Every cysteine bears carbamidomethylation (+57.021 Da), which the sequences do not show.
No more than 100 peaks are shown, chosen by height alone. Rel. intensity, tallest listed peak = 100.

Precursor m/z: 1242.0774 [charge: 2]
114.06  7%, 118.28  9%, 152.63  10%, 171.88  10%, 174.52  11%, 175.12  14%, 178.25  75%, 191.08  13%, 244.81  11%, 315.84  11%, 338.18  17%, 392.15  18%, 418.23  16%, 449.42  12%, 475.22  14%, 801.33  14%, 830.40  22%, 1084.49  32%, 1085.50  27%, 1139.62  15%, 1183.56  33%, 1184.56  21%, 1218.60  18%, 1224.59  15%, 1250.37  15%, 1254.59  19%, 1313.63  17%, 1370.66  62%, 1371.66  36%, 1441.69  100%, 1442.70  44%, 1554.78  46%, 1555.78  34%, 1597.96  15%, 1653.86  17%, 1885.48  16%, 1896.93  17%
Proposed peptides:
1) FEDYQM(ox)VIAGAPSIDITYYDR (probable)
PTMs: oxidation on M6
Formula: C112H163N25O37S
Monoisotopic mass: 2482.1362 Da
Share of listed intensity explained: 48%
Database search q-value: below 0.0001
Protein match: Lipid-A-disaccharide synthase (lpxB, A0A2M8MA09)
Residues: 219-239
Precursor neutral mass: 2482.140 Da
Fragment matches: 175.12 y1; 392.15 b3; 830.40 y6; 1224.59 y10-H2O; 1313.63 y11; 1370.66 y12; 1371.66 y12 13C; 1441.69 y13; 1442.70 y13 13C; 1554.78 y14; 1555.78 y14 13C; 1653.86 y15

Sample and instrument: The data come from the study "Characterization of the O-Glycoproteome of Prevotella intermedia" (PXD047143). Origin (species): Prevotella intermedia ATCC 25611 = DSM 20706. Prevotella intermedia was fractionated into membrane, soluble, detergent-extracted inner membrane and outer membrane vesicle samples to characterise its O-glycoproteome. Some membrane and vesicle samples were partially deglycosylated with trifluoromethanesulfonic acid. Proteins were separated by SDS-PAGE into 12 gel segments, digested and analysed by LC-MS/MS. Sample details: strain: ATCC 25611. Cleaved with trypsin. Which instrument? Orbitrap Fusion Lumos.